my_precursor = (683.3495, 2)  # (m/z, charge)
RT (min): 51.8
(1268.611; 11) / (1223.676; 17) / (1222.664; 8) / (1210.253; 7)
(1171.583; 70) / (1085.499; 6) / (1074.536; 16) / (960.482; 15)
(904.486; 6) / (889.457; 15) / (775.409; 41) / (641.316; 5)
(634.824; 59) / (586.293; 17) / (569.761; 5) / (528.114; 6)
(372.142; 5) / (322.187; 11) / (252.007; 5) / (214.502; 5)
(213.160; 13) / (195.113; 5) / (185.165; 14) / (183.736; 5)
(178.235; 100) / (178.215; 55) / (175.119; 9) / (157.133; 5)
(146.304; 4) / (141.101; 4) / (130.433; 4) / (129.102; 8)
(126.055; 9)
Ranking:
- PPPNANPNLEFR [secure]
Elemental formula: C61H92N18O18
Calculated monoisotopic mass: 1364.6837 Da
Explained intensity: 46%
Identified fragments: y(1) = 175.119; y(2) = 322.187; y(6) = 775.409; y(7) = 889.457; y(8) = 960.482; y(9) = 1074.536; y(10) = 1171.583; y(10) 2+ = 586.293; y(11) 2+ = 634.824; b(2) = 195.113

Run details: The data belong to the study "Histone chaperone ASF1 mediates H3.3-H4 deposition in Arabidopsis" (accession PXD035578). The sample was sourced from Arabidopsis thaliana. Recorded for this sample: strain: Col-0; method: IP-MS, 140 min gradient, Orbitrap. Protein cleavage by trypsin. Fragmentation method: HCD.